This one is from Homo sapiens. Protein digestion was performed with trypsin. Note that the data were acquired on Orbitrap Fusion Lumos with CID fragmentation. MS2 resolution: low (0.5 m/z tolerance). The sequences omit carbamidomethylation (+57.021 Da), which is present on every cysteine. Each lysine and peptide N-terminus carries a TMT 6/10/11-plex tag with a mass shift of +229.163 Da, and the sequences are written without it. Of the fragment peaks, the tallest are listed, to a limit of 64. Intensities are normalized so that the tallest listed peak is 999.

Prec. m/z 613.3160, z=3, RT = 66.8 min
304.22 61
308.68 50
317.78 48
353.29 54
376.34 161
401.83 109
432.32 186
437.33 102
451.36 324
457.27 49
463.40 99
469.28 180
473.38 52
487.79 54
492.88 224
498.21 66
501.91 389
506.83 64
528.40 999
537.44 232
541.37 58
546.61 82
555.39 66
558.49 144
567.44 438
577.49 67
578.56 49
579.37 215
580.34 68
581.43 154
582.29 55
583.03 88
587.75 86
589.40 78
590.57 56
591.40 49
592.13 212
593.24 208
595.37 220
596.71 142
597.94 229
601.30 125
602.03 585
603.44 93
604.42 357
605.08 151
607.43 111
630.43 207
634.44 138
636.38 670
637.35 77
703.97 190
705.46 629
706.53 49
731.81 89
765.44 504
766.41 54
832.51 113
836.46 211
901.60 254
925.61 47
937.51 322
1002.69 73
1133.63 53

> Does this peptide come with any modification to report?
Yes. Mods: oxidation on M4.

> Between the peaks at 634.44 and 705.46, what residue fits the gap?
The residue matching the gap of 71.02 is alanine (A), residue mass 71.04.

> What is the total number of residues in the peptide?
15 residues long.

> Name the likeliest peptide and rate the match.
VASM[Oxidation]APVTAEGFQER, secure, 99%

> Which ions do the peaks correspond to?
304.22 [y(2)], 432.32 [y(3)], 451.36 [b(7) 2+], 469.28 [y(8) 2+ or b(3)-H2O], 492.88 [b(8)-H2O 2+], 501.91 [b(8) 2+], 528.40 [b(9)-H2O 2+], 537.44 [b(9) 2+], 558.49 [y(10)-H2O 2+], 567.44 [y(10) 2+], 579.37 [y(4)], 580.34 [y(4) isotope], 602.03 [b(10) 2+], 607.43 [prec-H2O 3+], 630.43 [b(11) 2+], 634.44 [b(4)], 636.38 [y(5)], 637.35 [y(5) isotope], 703.97 [b(12) 2+], 705.46 [b(5)], 706.53 [b(5) isotope], 765.44 [y(6)], 766.41 [y(6) isotope], 832.51 [b(14) 2+], 836.46 [y(7)], 901.60 [b(7)], 937.51 [y(8)], 1002.69 [b(8)], 1133.63 [y(10)]

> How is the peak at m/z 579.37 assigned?
The signal at m/z 579.37 is annotated y(4): the last 4 residues (FQER), charge 1+.

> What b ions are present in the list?
b4, b5, b7, b8, b9, b10, b11, b12 and b14.

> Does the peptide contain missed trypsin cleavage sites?
Zero.

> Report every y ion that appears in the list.
y2, y3, y4, y5, y6, y7, y8 and y10.